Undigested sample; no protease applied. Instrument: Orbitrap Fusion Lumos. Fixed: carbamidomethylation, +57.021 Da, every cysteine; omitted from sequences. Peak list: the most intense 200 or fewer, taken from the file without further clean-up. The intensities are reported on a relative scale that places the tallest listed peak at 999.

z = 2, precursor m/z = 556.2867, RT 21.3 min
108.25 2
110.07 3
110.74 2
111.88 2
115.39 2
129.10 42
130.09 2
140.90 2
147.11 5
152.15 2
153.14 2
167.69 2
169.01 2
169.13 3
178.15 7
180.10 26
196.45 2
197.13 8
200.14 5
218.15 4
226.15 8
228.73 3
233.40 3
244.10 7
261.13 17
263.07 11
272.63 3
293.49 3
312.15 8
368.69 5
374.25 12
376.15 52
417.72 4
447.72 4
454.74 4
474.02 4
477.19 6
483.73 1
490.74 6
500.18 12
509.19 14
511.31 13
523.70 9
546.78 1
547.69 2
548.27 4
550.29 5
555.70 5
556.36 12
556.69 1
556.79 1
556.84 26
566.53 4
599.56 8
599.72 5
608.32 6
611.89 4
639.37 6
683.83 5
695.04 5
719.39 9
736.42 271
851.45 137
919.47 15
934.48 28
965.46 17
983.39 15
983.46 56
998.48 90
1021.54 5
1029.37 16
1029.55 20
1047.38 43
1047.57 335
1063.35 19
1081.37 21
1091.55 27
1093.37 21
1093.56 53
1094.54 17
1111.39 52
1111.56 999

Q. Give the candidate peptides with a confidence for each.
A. IM[+15.9949]DPQHRAK
Reliability: 99%

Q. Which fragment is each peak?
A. 110.07: imm. H, 129.10: y1-H2O+, 130.09: y1-NH3+, 147.11: y1+, 197.13: b2-CH4SO+, 200.14: y2-H2O+, 218.15: y2+, 261.13: b2+, 312.15: b3-CH4SO+, 374.25: y3+, 376.15: b3+, 417.72: y7-NH3++, 447.72: b7++, 490.74: y8-H2O++, 511.31: y4+, 639.37: y5+, 719.39: y6-NH3+, 736.42: y6+, 851.45: y7+, 934.48: y8-CH4SO+, 965.46: b8+, 998.48: y8+, 1111.56: prec+

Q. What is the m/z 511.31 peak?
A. The m/z 511.31 peak is y4+, meaning the last 4 residues (HRAK), charge 1+.

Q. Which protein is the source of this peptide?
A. SAM and SH3 domain-containing protein 3 (SASH3, O75995), residues 297 to 305.

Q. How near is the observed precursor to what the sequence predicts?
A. From the calculated m/z, 556.2875, an error of -1.4 ppm follows.

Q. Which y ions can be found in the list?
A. y1, y2, y3, y4, y5, y6, y7 and y8.